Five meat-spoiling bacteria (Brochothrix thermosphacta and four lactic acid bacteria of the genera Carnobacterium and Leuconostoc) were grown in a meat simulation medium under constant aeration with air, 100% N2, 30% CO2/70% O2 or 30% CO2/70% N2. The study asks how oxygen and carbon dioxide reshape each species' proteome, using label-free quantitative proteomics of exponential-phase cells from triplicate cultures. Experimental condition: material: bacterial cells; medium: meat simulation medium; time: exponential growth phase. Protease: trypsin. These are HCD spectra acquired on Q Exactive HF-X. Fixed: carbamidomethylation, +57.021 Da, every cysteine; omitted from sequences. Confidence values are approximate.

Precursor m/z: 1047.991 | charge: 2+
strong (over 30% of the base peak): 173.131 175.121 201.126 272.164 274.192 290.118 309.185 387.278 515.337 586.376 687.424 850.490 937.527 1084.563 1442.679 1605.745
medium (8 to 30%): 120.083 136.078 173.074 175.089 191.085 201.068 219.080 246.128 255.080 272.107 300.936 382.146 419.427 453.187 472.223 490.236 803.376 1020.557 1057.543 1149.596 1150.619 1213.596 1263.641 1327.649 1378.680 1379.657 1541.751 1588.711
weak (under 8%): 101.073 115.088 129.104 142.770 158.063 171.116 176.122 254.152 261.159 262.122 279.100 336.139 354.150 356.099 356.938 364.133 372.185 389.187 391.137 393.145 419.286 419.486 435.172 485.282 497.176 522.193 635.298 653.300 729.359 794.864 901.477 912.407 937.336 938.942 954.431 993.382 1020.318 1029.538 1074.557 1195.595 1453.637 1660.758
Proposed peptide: TVAW[+31.9898]YDNEM[+15.9949]SYTAQLVR
ID confidence: probable, 90%
Lower-ranked matches: -
Modifications: dioxidation on W4 and oxidation on M9; Chemical formula: C91H135N23O32S; Intensity explained: 69%; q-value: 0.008
Peak assignments: y1 (175.12) | y2 (274.19) | y3 (387.28) | y4 (515.34) | y5 (586.38) | y6 (687.42) | y7 (850.49) | y8 (937.53) | y9 (1084.56) | y10 (1213.60) | y11 (1327.65) | y12 (1442.68) | y13 (1605.75) | y13^2 (803.38) | y14^2 (912.41) | b2 (201.13) | b3 (272.16) | b4 (490.24) | b5 (653.30) | y9-CH4SO (1020.56) | y10-H2O (1195.60) | y12-CH4SO (1378.68) | y13-CH4SO (1541.75) | y13-NH3 (1588.71) | y13-NH3^2 (794.86) | b3-H2O (254.15) | b4-H2O (472.22) | b5-H2O (635.30) | a2 (173.13) | internal VA (171.12) | internal AW[+31.9898]-CO (262.12) | internal YD (279.10) | internal AW[+31.9898] (290.12) | internal W[+31.9898]Y-CO (354.15) | internal W[+31.9898]Y (382.15) | internal VAW[+31.9898] (389.19) | internal YDN (393.15) | internal W[+31.9898]YD (497.18) | internal YDNE (522.19) | Q immonium (101.07) | Y immonium (136.08)